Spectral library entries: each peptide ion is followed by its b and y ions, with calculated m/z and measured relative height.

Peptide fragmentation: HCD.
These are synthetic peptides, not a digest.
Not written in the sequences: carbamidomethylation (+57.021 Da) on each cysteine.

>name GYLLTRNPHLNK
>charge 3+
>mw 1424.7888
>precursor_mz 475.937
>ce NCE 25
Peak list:
147.113	2.0 y(1)
221.092	16.0 b(2)
261.156	4.0 y(2)
304.679	4.0 y(5)++
334.176	10.0 b(3)
374.240	4.0 y(3)
439.751	2.0 y(7)++
490.275	22.0 y(8)++
511.299	1.0 y(4)
546.817	60.0 y(9)++
583.327	1.0 b(10)++
603.359	100.0 y(10)++
608.352	3.0 y(5)
640.349	3.0 b(11)++
818.452	3.0 b(7)

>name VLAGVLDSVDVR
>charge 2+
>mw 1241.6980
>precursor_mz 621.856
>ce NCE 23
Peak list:
175.119	5.0 y(1)
213.160	73.0 b(2)
274.187	26.0 y(2)
284.197	24.0 b(3)
341.218	30.0 b(4)
389.214	9.0 y(3)
402.217	1.0 y(7)++
440.287	52.0 b(5)
451.751	2.0 y(8)++
480.261	2.0 y(9)++
488.283	5.0 y(4)
515.780	46.0 y(10)++
553.371	18.0 b(6)
572.322	18.0 y(11)++
575.315	18.0 y(5)
668.398	6.0 b(7)
690.342	50.0 y(6)
755.430	2.0 b(8)
803.426	100.0 y(7)
854.498	2.0 b(9)
902.494	11.0 y(8)
959.516	38.0 y(9)
969.525	8.0 b(10)
1030.553	72.0 y(10)
1143.637	2.0 y(11)

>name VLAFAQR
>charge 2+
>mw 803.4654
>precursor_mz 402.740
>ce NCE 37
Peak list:
175.119	32.0 y(1)
213.160	26.0 b(2)
284.197	2.0 b(3)
303.178	6.0 y(2)
374.215	22.0 y(3)
521.283	33.0 y(4)
592.320	100.0 y(5)
705.404	22.0 y(6)

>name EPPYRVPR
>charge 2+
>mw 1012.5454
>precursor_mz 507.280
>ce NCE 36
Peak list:
175.119	6.0 y(1)
272.172	5.0 y(2)
371.240	4.0 y(3)
394.232	10.0 y(6)++
442.759	100.0 y(7)++
690.405	1.0 y(5)
787.457	6.0 y(6)
839.441	1.0 b(7)

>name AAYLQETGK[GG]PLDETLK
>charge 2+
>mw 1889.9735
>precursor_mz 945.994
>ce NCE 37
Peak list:
143.081	5.0 b(2)
147.113	11.0 y(1)
260.197	8.0 y(2)
306.145	58.0 b(3)
361.245	12.0 y(3)
419.229	8.0 b(4)
490.287	15.0 y(4)
547.287	2.0 b(5)
605.314	17.0 y(5)
608.333	2.0 y(10)++
718.398	4.0 y(6)
815.451	100.0 y(7)
1057.589	6.0 y(8)
1114.610	14.0 y(9)
1215.658	13.0 y(10)
1344.701	9.0 y(11)
1472.759	4.0 y(12)

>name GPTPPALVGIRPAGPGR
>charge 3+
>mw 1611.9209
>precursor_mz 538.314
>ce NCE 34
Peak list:
155.081	13.0 b(2)
175.119	2.0 y(1)
256.129	7.0 b(3)
440.759	4.0 y(9)++
490.293	7.0 y(10)++
546.835	9.0 y(11)++
554.305	5.0 y(6)
582.354	21.0 y(12)++
630.880	100.0 y(13)++
679.407	84.0 y(14)++
729.931	21.0 y(15)++

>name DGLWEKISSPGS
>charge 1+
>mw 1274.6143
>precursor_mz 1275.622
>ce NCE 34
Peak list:
260.124	13.0 y(3)
286.140	55.0 b(3)
347.156	3.0 y(4)
472.219	57.0 b(4)
601.262	87.0 b(5)
675.367	31.0 y(7)
729.357	19.0 b(6)
804.410	11.0 y(8)
842.441	100.0 b(7)
929.473	37.0 b(8)
990.489	5.0 y(9)
1016.505	26.0 b(9)

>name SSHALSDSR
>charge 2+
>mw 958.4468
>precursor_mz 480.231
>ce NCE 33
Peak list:
175.119	9.0 y(1)
262.151	96.0 y(2)
312.130	34.0 b(3)
377.178	4.0 y(3)
383.167	28.0 b(4)
393.199	45.0 y(7)++
436.715	8.0 y(8)++
464.210	20.0 y(4)
496.251	7.0 b(5)
577.294	51.0 y(5)
583.283	2.0 b(6)
648.331	100.0 y(6)
698.310	8.0 b(7)
785.390	9.0 y(7)

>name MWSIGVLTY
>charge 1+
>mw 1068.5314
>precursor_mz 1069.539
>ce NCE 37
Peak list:
182.081	14.0 y(1)
283.129	33.0 y(2)
318.127	100.0 b(2)
396.213	5.0 y(3)
405.159	62.0 b(3)
518.243	3.0 b(4)
575.265	19.0 b(5)
674.333	7.0 b(6)
787.417	3.0 b(7)

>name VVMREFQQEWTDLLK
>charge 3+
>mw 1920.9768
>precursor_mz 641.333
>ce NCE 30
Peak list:
147.113	25.0 y(1)
199.144	35.0 b(2)
260.197	17.0 y(2)
373.281	11.0 y(3)
388.221	3.0 y(6)++
445.731	9.0 b(7)++
486.286	3.0 b(4)
488.308	7.0 y(4)
509.761	8.0 b(8)++
574.282	6.0 b(9)++
589.356	27.0 y(5)
615.328	7.0 b(5)
762.397	21.0 b(6)
775.435	50.0 y(6)
796.907	6.0 y(12)++
862.427	100.0 y(13)++
890.455	34.0 b(7)
904.477	37.0 y(7)
911.961	27.0 y(14)++
1018.514	8.0 b(8)
1032.536	16.0 y(8)
1147.556	9.0 b(9)
1160.595	2.0 y(9)

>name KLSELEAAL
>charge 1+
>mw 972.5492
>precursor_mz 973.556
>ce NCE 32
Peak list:
242.186	15.0 b(2)
329.218	13.0 b(3)
403.219	9.0 y(4)
458.261	38.0 b(4)
571.345	53.0 b(5)
700.388	84.0 b(6)
771.425	88.0 b(7)
842.462	100.0 b(8)

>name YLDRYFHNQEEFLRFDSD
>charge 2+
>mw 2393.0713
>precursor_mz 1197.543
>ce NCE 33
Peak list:
277.155	3.0 b(2)
392.182	3.0 b(3)
548.283	9.0 b(4)
619.291	3.0 b(9)++
639.273	4.0 y(5)
683.812	4.0 b(10)++
711.346	3.0 b(5)
748.334	11.0 b(11)++
752.357	3.0 y(6)
768.839	3.0 y(12)++
821.868	7.0 b(12)++
858.414	5.0 b(6)
899.426	11.0 y(7)
956.460	13.0 b(14)++
995.473	8.0 b(7)
1001.956	55.0 y(15)++
1028.468	7.0 y(8)
1029.995	3.0 b(15)++
1059.469	4.0 y(16)++
1087.508	100.0 b(16)++
1109.516	7.0 b(8)
1131.024	9.0 b(17)++
1237.575	4.0 b(9)
1285.570	3.0 y(10)
1366.617	7.0 b(10)
1399.612	8.0 y(11)
1495.660	6.0 b(11)
1536.671	4.0 y(12)